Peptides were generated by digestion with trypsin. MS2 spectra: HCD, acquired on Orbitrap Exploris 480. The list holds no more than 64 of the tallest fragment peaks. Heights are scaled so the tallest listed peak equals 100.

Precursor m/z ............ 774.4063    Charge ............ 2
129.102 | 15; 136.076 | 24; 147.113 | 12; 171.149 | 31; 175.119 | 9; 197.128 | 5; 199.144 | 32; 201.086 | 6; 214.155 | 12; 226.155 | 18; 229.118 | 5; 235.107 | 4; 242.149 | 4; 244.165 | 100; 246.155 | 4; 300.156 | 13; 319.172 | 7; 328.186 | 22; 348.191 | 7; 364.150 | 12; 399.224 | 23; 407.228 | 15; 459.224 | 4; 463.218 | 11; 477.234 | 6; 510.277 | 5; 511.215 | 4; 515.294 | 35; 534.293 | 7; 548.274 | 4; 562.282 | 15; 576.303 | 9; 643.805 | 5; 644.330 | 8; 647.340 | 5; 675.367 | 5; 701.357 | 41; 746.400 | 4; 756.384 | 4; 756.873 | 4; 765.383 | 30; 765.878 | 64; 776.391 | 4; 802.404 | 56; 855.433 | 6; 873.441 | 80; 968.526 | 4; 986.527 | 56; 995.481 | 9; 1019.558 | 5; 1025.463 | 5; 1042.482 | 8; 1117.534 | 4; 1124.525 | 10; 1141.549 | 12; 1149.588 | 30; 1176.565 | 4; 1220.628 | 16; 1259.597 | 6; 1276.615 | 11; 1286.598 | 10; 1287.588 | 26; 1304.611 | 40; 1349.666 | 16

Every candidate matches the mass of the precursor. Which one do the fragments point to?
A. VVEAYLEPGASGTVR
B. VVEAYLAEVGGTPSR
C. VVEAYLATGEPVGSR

Option C: VVEAYLATGEPVGSR. Looking at matched b and y ions, we get 12 for A, 13 for B and 17 for C.

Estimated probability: 99%
Fragment matches: 175.119 -> y1, 319.172 -> y3, 515.294 -> y5, 644.330 -> y6, 701.357 -> y7, 802.404 -> y8, 873.441 -> y9, 986.527 -> y10, 1149.588 -> y11, 1220.628 -> y12, 1349.666 -> y13, 199.144 -> b2, 328.186 -> b3, 399.224 -> b4, 562.282 -> b5, 675.367 -> b6, 746.400 -> b7, 855.433 -> y9-H2O, 171.149 -> a2, 534.293 -> a5, 197.128 -> internal PV, 201.086 -> internal EA, 229.118 -> internal VE, 235.107 -> internal AY, 300.156 -> internal VEA, 348.191 -> internal AYL, 364.150 -> internal EAY, 463.218 -> internal VEAY, 477.234 -> internal EAYL, 136.076 -> imm. Y